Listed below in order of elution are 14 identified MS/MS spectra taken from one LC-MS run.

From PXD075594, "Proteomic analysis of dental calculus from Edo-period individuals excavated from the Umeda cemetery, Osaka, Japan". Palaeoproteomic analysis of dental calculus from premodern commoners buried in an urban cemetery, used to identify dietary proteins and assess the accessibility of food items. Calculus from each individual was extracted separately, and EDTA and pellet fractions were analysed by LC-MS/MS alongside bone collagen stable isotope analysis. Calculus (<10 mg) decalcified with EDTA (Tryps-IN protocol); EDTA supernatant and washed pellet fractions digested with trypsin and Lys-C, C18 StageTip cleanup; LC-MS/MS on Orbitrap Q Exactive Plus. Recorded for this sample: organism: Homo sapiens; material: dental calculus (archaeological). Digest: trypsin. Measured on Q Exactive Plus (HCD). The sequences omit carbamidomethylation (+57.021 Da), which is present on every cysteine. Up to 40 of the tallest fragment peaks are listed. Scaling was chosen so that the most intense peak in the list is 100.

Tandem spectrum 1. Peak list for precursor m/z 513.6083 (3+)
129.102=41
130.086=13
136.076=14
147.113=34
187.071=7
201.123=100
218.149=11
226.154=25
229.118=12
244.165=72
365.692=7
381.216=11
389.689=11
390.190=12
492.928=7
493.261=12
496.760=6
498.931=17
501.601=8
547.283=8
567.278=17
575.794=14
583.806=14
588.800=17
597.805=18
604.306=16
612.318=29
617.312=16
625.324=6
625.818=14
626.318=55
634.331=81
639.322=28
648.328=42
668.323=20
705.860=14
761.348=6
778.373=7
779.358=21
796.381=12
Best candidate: RGVCTRVYTTTPK [firm, 99%]
Interpreted peaks: y(1) (147.113) | y(2) (244.165) | b(6)^2 (365.692) | b(8)^2 (496.760) | b(9)^2 (547.283) | b(10)^2 (597.805) | b(11)^2 (648.328) | y(1)-H2O (129.102) | y(1)-NH3 (130.086) | y(2)-H2O (226.154) | b(10)-H2O^2 (588.800) | b(11)-H2O^2 (639.322) | immonium Y (136.076)

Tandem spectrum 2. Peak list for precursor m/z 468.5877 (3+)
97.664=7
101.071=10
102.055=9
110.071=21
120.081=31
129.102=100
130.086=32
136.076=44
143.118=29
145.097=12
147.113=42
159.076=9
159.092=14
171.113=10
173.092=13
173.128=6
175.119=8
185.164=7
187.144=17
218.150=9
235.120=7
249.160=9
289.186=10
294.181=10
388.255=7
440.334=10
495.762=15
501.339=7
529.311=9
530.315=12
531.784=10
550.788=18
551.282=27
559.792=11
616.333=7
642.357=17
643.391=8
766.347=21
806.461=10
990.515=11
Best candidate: ATIQGDEVRVTSK [good, 90%]
Interpreted peaks: y(1) (147.113) | y(9) (990.515) | y(9)^2 (495.762) | y(10)^2 (559.792) | y(11)^2 (616.333) | b(2) (173.092) | y(1)-H2O (129.102) | y(1)-NH3 (130.086) | y(3)-H2O^2 (159.092) | y(10)-H2O^2 (550.788) | y(10)-NH3^2 (551.282) | a(2) (145.097) | immonium Q (101.071) | immonium E (102.055)

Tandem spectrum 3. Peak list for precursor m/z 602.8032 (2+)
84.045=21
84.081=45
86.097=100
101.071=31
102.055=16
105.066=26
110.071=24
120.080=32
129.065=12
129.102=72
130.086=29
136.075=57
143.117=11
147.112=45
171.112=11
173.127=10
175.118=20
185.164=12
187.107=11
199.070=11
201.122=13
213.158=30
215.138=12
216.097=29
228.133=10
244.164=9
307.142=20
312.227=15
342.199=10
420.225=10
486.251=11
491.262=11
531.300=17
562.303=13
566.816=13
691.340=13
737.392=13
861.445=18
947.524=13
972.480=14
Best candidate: SQQGLEAALCK [firm, 99%]
Interpreted peaks: y(1) (147.112) | y(2) (307.142) | y(3) (420.225) | y(4) (491.262) | y(5) (562.303) | y(6) (691.340) | y(8) (861.445) | b(2) (216.097) | y(1)-H2O (129.102) | y(1)-NH3 (130.086) | y(9)-NH3 (972.480) | y(9)-H2O^2 (486.251) | b(2)-NH3 (199.070) | immonium E-H2O (84.045) | immonium K-NH3 (84.081) | immonium L/I (86.097) | immonium Q (101.071) | immonium E (102.055)

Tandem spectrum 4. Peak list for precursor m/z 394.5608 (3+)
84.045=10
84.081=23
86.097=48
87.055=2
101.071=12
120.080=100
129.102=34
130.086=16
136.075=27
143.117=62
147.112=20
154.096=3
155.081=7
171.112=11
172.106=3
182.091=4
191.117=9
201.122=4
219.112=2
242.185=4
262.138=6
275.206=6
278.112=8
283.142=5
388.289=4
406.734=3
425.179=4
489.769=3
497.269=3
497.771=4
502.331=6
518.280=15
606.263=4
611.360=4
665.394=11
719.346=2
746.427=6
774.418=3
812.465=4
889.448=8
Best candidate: GLQAFYNLKK [firm, 99%]
Interpreted peaks: y(1) (147.112) | y(2) (275.206) | y(3) (388.289) | y(4) (502.331) | y(5) (665.394) | y(6) (812.465) | y(6)^2 (406.734) | b(2) (171.112) | b(9)^2 (518.280) | y(1)-H2O (129.102) | y(1)-NH3 (130.086) | y(8)-NH3^2 (497.771) | b(8)-H2O (889.448) | a(2) (143.117) | internal AF-CO (191.117) | internal AF (219.112) | internal LK (242.185) | internal YN (278.112) | internal FYN (425.179) | immonium Q-NH3 (84.045) | immonium K-NH3 (84.081) | immonium L/I (86.097) | immonium N (87.055) | immonium Q (101.071) | immonium F (120.080) | immonium Y (136.075)

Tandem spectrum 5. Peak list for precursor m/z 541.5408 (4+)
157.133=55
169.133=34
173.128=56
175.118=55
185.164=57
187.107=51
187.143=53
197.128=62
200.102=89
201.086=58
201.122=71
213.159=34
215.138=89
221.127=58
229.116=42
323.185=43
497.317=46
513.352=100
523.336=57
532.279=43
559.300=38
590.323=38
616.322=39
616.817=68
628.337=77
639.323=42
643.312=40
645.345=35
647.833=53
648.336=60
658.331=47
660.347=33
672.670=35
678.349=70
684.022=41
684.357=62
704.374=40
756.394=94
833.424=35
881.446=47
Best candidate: LTREQQLDVLHRTFHAQA [good, 90%]
Interpreted peaks: y(10)^2 (590.323) | y(11)^2 (647.833) | y(12)^2 (704.374) | y(17)^3 (684.022) | b(2) (215.138) | b(5) (628.337) | b(6) (756.394) | y(2)-H2O (200.102) | y(2)-NH3 (201.086) | y(11)-NH3^2 (639.323) | b(2)-H2O (197.128) | a(2) (187.143) | y(11)^2 13C (648.336) | y(17)^3 13C (684.357)

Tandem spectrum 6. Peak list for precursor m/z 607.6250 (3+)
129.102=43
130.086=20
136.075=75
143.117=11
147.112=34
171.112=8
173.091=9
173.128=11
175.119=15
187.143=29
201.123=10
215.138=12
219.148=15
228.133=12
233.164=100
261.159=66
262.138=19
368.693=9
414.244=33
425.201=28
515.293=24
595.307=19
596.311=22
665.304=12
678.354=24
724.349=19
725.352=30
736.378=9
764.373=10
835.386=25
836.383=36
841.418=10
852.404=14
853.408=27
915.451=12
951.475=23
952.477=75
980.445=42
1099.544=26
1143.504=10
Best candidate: MVRDYVTDYYTPAAR [firm, 99%]
Interpreted peaks: y(1) (175.119) | y(4) (414.244) | y(5) (515.293) | y(6) (678.354) | y(7) (841.418) | b(5) (665.304) | b(6) (764.373) | b(8) (980.445) | b(9) (1143.504) | a(6) (736.378) | immonium Y (136.075)

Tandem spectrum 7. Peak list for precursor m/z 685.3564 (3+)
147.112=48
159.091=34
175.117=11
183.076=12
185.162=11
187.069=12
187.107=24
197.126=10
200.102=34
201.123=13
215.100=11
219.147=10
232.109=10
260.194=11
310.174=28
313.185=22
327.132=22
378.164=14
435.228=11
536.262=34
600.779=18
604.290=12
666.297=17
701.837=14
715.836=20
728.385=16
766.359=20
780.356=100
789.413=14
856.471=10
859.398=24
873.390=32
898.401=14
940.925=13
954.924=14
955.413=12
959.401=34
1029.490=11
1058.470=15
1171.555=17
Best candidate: DVYVHGVDEALKDANPAIK [good, 90%]
Interpreted peaks: y(1) (147.112) | y(2) (260.194) | y(7) (728.385) | y(8) (856.471) | y(15)^2 (789.413) | b(2) (215.100) | b(3) (378.164) | a(2) (187.107)

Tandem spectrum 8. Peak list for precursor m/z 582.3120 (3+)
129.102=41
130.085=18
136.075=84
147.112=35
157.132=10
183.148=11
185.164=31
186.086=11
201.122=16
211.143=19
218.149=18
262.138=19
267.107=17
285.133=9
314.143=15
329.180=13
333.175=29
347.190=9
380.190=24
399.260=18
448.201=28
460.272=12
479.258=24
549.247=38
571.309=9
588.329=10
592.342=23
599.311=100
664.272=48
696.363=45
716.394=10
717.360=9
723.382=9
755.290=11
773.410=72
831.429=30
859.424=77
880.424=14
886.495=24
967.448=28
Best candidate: VRDLDPYIGQQIEAK [firm, 99%]
Interpreted peaks: y(1) (147.112) | y(2) (218.149) | y(3) (347.190) | y(4) (460.272) | y(5) (588.329) | y(6) (716.394) | y(7) (773.410) | y(8) (886.495) | b(5) (599.311) | b(6) (696.363) | b(7) (859.424) | y(1)-H2O (129.102) | y(1)-NH3 (130.085) | y(2)-NH3 (201.122) | y(3)-H2O (329.180) | y(5)-NH3 (571.309) | a(7) (831.429) | internal GQ (186.086) | internal GQQ (314.143) | immonium Y (136.075)
Likely interfering peptide: VIEHIMEDLDTNADK [z=3] - y(2) (262.138) | y(3) (333.175) | b(4) (479.258) | b(5) (592.342) | b(6) (723.382) | b(8) (967.448)

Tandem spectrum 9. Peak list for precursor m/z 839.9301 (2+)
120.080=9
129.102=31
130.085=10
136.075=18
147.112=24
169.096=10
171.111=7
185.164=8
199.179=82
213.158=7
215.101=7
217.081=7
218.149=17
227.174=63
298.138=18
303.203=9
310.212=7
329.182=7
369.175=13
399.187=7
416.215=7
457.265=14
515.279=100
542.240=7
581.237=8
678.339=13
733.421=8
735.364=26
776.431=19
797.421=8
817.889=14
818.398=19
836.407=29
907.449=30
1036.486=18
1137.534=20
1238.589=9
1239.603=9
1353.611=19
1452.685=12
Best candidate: LIVDTTEATGYPAEAK [firm, 99%]
Interpreted peaks: y(1) (147.112) | y(2) (218.149) | y(5) (515.279) | y(6) (678.339) | y(7) (735.364) | y(8) (836.407) | y(9) (907.449) | y(10) (1036.486) | y(11) (1137.534) | y(12) (1238.589) | y(13) (1353.611) | y(14) (1452.685) | b(2) (227.174) | y(1)-H2O (129.102) | y(1)-NH3 (130.085) | y(3)-H2O (329.182) | y(8)-H2O (818.398) | a(2) (199.179) | internal PA (169.096) | internal IV-CO (185.164) | internal IV (213.158) | internal VD (215.101) | internal DT (217.081) | internal PAE (298.138) | internal PAEA (369.175) | immonium Y (136.075) | y(12) 13C (1239.603)

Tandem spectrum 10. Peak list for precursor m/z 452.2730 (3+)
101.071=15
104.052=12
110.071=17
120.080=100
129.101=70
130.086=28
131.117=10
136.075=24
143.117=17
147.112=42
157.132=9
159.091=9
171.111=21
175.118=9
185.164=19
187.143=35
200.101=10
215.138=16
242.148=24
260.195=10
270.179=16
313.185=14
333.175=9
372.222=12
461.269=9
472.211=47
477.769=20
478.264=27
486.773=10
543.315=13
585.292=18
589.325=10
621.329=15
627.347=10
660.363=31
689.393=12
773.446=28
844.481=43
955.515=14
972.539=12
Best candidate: LGVIQALAQKADK [firm, 99%]
Interpreted peaks: y(1) (147.112) | y(3) (333.175) | y(4) (461.269) | y(5) (589.325) | y(6) (660.363) | y(7) (773.446) | y(8) (844.481) | y(9) (972.539) | y(9)^2 (486.773) | y(10)^2 (543.315) | b(2) (171.111) | b(3) (270.179) | y(1)-H2O (129.101) | y(1)-NH3 (130.086) | y(9)-NH3 (955.515) | y(9)-H2O^2 (477.769) | y(9)-NH3^2 (478.264) | a(2) (143.117) | internal QA (200.101) | internal IQ (242.148) | internal IQA (313.185) | immonium Q (101.071)

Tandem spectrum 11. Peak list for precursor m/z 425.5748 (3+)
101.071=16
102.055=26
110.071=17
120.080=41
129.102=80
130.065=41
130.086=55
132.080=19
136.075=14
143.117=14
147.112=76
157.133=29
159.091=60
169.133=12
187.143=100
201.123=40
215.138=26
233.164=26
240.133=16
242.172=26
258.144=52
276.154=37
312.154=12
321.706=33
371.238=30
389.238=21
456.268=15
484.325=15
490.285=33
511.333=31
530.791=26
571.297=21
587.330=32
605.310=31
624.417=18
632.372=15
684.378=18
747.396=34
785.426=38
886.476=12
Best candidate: TLRLWDTLEK [firm, 99%]
Interpreted peaks: y(1) (147.112) | y(2) (276.154) | y(3) (389.238) | y(4) (490.285) | y(5) (605.310) | y(8)^2 (530.791) | y(9)^2 (587.330) | b(2) (215.138) | b(3) (371.238) | b(4) (484.325) | b(6) (785.426) | b(7) (886.476) | y(1)-H2O (129.102) | y(1)-NH3 (130.086) | y(2)-H2O (258.144) | a(2) (187.143) | internal RLW (456.268) | internal RLWD (571.297) | immonium E (102.055) | immonium W (159.091)

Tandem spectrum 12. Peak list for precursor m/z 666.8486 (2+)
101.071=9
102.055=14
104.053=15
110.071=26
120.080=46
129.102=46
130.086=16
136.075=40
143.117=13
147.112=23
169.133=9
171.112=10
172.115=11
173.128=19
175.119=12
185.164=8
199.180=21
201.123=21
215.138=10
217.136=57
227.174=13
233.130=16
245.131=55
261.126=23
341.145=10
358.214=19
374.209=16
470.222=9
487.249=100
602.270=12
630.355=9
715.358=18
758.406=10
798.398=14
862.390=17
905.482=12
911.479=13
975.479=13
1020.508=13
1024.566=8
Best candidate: MLLLM[+15.9949]LDPNEK [firm, 99%]
Interpreted peaks: y(1) (147.112) | y(4) (487.249) | y(5) (602.270) | y(6) (715.358) | y(7) (862.390) | y(8) (975.479) | b(2) (245.131) | b(3) (358.214) | y(1)-H2O (129.102) | y(1)-NH3 (130.086) | y(4)-NH3 (470.222) | y(7)-CH4SO (798.398) | y(8)-CH4SO (911.479) | y(9)-CH4SO (1024.566) | a(2) (217.136) | internal LL-CO (199.180) | internal LL (227.174) | internal LM[+15.9949]-CO (233.130) | internal LM[+15.9949] (261.126) | internal PNE (341.145) | internal LLM[+15.9949] (374.209) | immonium E (102.055) | immonium M (104.053)

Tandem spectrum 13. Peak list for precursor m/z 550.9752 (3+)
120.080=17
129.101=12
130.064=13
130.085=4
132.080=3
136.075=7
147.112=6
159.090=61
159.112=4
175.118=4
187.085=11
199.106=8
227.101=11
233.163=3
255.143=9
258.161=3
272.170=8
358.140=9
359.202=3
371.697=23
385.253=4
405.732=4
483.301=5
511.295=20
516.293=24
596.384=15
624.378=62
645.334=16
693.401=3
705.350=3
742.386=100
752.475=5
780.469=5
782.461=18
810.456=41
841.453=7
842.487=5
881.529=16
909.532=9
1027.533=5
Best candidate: RSAPVIWVPEMLPR [firm, 99%]
Interpreted peaks: y(1) (175.118) | y(2) (272.170) | y(3) (385.253) | y(4) (516.293) | y(5) (645.334) | y(6) (742.386) | y(6)^2 (371.697) | y(7) (841.453) | y(8) (1027.533) | b(5) (511.295) | b(6) (624.378) | b(7) (810.456) | b(7)^2 (405.732) | b(8) (909.532) | y(2)-NH3 (255.143) | a(5) (483.301) | a(6) (596.384) | a(7) (782.461) | a(8) (881.529) | internal PE-CO (199.106) | internal PE (227.101) | internal PEM (358.140) | immonium W (159.090)

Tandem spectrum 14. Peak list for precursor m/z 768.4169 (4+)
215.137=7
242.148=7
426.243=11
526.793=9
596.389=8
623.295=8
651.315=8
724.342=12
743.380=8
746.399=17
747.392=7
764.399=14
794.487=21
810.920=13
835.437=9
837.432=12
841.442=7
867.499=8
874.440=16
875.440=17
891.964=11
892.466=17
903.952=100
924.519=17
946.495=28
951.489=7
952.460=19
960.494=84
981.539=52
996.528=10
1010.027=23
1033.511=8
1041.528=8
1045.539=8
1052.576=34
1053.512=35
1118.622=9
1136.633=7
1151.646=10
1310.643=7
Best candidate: HRIEDAVSATRAAIEEGIVAGGGSALIHAAK [good, 90%]
Interpreted peaks: y(4) (426.243) | y(9) (867.499) | y(10) (924.519) | y(11) (981.539) | y(12) (1052.576) | y(12)^2 (526.793) | y(13) (1151.646) | b(5) (651.315) | b(14)^2 (746.399) | b(15)^2 (810.920) | b(16)^2 (875.440) | b(17)^2 (903.952) | b(18)^2 (960.494) | b(19)^2 (1010.027) | b(20)^2 (1045.539) | b(18)-H2O^2 (951.489)